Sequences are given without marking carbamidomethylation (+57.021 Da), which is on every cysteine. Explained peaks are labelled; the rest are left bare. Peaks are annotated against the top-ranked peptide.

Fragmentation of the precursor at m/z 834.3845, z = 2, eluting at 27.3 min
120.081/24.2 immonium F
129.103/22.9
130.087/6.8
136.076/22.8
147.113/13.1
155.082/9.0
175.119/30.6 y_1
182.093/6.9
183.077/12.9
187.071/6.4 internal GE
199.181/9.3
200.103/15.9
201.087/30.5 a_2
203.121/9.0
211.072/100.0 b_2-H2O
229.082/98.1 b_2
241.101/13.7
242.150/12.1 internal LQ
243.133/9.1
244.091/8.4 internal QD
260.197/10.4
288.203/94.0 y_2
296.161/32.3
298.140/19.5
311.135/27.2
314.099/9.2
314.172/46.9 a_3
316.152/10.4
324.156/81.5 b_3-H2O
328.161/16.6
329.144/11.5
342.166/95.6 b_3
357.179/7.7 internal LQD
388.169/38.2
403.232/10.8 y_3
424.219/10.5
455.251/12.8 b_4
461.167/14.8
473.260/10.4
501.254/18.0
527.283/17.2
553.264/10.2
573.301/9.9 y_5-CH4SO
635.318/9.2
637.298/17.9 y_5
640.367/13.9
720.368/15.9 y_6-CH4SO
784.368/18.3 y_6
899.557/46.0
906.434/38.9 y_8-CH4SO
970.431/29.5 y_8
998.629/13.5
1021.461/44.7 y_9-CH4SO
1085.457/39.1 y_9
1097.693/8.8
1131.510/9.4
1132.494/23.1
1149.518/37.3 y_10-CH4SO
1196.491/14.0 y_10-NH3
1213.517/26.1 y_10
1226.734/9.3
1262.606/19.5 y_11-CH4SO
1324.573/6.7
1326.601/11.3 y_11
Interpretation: [Delta:H(2)C(2)]-DSLLQDGEFSM[Oxidation]DLR (prob. 90%)
Precursor mass error: +2.2 ppm | Protein match: Profilin-1 (PFN1, P07737) | Position in protein: 76-89 | Precursor neutral mass: 1666.754 Da

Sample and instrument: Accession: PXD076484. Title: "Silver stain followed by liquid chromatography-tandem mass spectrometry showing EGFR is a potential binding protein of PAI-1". Biological source: Homo sapiens. Anti-Flag affinity gel immunoprecipitation from Panc-1 lysates, Flag-peptide elution, gel electrophoresis with silver stain, LC-MS/MS on Q Exactive Plus. Proteins were subjected to digestion with trypsin. Which instrument and fragmentation? Q Exactive Plus and HCD.